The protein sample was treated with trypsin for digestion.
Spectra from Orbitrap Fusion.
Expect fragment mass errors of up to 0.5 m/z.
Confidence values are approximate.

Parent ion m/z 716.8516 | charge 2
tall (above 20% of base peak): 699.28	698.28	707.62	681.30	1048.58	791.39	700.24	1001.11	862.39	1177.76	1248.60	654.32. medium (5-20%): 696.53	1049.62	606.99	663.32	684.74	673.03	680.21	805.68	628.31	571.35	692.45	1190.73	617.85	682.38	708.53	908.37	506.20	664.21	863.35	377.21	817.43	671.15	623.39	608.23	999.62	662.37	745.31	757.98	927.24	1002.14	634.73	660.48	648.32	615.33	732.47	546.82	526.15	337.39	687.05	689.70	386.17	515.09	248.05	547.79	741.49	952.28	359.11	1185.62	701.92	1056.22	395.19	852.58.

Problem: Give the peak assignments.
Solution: 707.62 precursor-H2O++, 1048.58 y9, 862.39 y8, 1177.76 y10, 1248.60 y11, 1049.62 y9 13C, 805.68 y7, 628.31 b6, 571.35 b5, 692.45 y6, 863.35 y8 13C, 999.62 b9, 660.48 y12++, 248.05 y2, 741.49 b7, 1185.62 b11, 852.58 b8-H2O

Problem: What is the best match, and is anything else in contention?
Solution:
  IAAEWGIEEADTK	99%

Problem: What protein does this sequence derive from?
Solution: Carbon monoxide dehydrogenase (cooS, A0AAC9W304), residues 124 to 136 (shared; other genes: 1).